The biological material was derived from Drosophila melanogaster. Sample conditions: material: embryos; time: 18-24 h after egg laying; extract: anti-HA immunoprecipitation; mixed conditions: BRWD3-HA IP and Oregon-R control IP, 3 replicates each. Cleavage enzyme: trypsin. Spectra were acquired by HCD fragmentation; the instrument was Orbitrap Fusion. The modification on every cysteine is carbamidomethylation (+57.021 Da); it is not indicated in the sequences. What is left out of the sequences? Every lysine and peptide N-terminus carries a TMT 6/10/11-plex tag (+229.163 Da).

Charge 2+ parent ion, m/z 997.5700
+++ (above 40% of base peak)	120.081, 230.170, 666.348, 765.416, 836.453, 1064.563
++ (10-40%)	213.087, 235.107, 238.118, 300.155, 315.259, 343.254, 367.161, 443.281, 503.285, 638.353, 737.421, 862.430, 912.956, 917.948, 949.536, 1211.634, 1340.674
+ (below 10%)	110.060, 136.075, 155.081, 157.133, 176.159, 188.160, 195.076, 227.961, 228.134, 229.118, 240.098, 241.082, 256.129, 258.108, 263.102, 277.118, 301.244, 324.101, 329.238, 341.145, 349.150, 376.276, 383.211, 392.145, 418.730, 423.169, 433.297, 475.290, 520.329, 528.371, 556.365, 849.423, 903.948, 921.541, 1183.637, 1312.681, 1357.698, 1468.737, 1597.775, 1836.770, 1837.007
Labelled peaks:
376.28 → y1
433.30 → y2
520.33 → y3
329.24 → b1
443.28 → b2
556.37 → b3
301.24 → a1
528.37 → a3
120.08 → immonium F
230.17 → intact tag
Likeliest peptide: VNIVESNFQTISGK
Match confidence: 55%